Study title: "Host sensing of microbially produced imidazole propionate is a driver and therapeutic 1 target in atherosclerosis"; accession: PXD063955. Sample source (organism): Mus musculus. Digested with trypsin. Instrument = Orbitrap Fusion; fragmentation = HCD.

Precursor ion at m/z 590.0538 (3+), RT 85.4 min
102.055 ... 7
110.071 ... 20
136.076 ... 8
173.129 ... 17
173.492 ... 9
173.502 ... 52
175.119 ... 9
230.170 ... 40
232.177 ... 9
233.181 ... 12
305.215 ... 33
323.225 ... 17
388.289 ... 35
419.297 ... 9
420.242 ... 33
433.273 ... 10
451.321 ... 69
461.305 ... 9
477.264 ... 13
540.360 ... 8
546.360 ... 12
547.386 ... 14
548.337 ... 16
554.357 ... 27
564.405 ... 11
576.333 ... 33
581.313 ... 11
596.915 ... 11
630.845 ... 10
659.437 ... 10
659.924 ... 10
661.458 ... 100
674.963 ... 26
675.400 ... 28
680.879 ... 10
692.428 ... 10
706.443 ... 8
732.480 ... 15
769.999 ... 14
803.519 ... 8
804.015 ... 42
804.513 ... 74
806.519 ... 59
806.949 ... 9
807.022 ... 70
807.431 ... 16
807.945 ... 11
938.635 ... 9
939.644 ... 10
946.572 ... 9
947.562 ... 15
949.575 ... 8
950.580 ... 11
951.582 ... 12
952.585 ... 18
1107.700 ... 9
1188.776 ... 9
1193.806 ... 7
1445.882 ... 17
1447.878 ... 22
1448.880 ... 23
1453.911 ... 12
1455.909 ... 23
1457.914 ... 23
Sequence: (+304.21)-DGVVK(+304.21)PLK(+304.21)
Conf.: 99%
Modified residues: a TMTpro tag on the N-terminus, a TMTpro tag on K5 and a TMTpro tag on K8; Formula: C63[13C]21H145N13[15N]6O20; Theoretical neutral mass: 1767.1440 Da; Cleavages seen: 7 of 7; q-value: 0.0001; Protein: Fatty acid synthase (Fasn, P19096); Protein's organism: Mus musculus; Neutral mass: 1767.140 Da; Order not fixed by the main ion series: none
Matched peaks:
305.215,intact tag
420.242,b1
451.321,y1
477.264,b2
547.386,y4(2+)
548.337,a3
554.357,b5(2+)
564.405,y2
576.333,b3
596.915,y5(2+)
661.458,y3
674.963,y7(2+)
675.400,b4
1107.700,b5